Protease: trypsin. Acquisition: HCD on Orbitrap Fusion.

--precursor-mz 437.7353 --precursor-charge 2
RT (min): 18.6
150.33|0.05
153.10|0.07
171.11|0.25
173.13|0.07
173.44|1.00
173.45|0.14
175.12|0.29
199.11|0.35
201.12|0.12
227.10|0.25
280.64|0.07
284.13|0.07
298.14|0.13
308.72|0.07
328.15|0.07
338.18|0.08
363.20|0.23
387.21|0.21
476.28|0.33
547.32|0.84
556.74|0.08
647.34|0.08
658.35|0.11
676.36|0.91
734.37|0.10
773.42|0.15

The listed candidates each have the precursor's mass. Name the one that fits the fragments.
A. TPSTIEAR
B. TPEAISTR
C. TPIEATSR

Final answer: B, TPEAISTR.

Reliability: 0.99
Matched peaks:
a2+ 171.11
internal IS-CO 173.13
y1+ 175.12
b2+ 199.11
internal IS 201.12
internal PE 227.10
internal PEA 298.14
b3+ 328.15
y3+ 363.20
y7++ 387.21
y4+ 476.28
y5+ 547.32
y6-H2O+ 658.35
y6+ 676.36
y7+ 773.42